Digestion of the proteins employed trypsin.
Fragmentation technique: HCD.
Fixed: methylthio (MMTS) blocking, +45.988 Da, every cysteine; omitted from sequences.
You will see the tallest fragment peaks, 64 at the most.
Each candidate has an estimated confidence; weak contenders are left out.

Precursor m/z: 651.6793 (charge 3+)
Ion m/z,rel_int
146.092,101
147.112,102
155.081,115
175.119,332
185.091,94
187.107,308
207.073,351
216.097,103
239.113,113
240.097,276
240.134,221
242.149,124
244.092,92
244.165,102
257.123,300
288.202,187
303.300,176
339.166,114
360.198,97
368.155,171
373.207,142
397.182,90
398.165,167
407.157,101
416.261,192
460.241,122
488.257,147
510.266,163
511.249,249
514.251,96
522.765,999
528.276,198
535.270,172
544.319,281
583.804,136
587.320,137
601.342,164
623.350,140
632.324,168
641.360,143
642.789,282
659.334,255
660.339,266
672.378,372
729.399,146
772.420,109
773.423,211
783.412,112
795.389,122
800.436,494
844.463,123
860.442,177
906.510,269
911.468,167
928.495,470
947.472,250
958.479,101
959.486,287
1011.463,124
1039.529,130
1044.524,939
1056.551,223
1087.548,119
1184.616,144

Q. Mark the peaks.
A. y1 +R at 175.12 | y2 +L at 288.20 | y3 +Q at 416.26 | y4 +Q at 544.32 | y5 +Q at 672.38 | y6 +Q at 800.44 | y7 +Q at 928.50 | y8 +Q at 1056.55 | y9 +Q at 1184.62 | b5 at 528.28 | b6 +L at 641.36 | y6-NH3 at 783.41 | y7-NH3 at 911.47 | y8-NH3 at 1039.53 | b4-H2O at 397.18 | b4-NH3 at 398.17 | b5-H2O at 510.27 | b5-NH3 at 511.25 | b6-H2O at 623.35

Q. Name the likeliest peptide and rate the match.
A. QASQLLQQQQQQQQLR
Estimated probability: 99%
Close rivals: nothing close

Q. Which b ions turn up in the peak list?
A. b5 and b6.

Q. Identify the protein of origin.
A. Nuclear receptor corepressor 1 (Ncor1, Q5RIM6), residues 52 to 67.